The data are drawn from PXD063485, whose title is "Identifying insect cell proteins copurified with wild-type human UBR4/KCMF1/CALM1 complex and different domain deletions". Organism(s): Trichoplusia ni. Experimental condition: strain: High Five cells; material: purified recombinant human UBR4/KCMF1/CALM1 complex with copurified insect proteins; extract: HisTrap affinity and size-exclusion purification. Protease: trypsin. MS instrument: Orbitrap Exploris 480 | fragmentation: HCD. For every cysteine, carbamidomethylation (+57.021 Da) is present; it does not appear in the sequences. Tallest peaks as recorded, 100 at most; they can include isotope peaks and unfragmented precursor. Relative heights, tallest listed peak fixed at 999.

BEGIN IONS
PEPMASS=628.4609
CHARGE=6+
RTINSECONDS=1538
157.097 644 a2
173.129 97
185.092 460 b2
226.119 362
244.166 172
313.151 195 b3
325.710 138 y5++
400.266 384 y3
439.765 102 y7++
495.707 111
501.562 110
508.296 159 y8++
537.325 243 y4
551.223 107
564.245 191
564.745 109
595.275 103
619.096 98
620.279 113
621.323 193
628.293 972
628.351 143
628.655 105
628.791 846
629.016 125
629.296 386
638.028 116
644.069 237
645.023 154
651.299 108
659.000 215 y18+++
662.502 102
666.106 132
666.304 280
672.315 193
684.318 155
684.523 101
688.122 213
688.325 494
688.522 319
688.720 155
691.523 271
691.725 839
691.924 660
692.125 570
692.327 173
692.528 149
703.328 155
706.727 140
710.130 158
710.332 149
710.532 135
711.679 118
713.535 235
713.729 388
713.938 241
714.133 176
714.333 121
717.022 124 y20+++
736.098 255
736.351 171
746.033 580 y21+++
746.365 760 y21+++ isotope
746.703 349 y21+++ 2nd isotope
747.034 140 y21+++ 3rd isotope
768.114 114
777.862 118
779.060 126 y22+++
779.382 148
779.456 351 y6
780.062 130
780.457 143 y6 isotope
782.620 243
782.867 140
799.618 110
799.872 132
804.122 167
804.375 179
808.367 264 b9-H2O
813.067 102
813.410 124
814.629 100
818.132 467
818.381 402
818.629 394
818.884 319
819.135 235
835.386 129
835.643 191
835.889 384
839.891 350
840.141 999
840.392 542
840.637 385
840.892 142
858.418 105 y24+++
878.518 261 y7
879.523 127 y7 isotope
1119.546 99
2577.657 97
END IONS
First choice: SPQPSGSGQDHDHTVSSSNSGRSESNAGHVELHPRK
Posterior probability: 90%
Other contenders: none
Elemental formula: C151H237N55O59
Error: -0.5 ppm
Bond coverage: 13 of 35
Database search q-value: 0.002